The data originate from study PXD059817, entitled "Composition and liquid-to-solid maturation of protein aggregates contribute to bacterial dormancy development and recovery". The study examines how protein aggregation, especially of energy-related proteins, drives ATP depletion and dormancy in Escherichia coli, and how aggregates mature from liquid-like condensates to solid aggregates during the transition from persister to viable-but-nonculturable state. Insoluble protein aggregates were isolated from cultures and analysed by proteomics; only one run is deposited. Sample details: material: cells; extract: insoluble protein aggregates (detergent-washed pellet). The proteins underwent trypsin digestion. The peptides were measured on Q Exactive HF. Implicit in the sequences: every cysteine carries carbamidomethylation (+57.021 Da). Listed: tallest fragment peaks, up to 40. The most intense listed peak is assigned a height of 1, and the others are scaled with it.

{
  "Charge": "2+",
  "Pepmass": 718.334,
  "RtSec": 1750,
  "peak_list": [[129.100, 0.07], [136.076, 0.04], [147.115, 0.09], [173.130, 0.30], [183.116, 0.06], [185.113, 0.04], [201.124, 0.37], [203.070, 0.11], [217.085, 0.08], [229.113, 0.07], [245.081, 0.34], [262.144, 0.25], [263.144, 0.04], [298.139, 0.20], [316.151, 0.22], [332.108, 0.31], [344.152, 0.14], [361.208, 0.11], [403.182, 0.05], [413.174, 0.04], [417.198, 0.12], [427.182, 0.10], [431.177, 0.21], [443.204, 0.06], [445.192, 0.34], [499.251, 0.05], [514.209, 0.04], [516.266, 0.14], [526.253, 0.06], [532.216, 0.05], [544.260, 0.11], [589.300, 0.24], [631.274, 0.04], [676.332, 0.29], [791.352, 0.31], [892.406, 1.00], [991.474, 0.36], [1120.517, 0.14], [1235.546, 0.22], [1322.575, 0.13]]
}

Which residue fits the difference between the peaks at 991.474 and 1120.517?
Gap: 129.043 | Match: glutamate (E) | Residue mass: 129.043

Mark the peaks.
147.12  y1
361.21  y3
589.30  y5
676.33  y6
791.35  y7
892.41  y8
991.47  y9
1120.52  y10
1235.55  y11
1322.58  y12
201.12  b2
316.15  b3
445.19  b4
544.26  b5
129.10  y1-H2O
298.14  b3-H2O
427.18  b4-H2O
526.25  b5-H2O
173.13  a2
417.20  a4
516.27  a5
332.11  internal SDE
403.18  internal VTDS
431.18  internal SDEV

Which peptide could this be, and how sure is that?
#1 LSDEVTDSPMVDK (confident, 99%)

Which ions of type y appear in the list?
y1, y3, y5, y6, y7, y8, y9, y10, y11 and y12.

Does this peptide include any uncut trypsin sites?
There are none.

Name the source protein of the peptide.
MltA-interacting protein (mipA, P0A908), residues 222 to 234.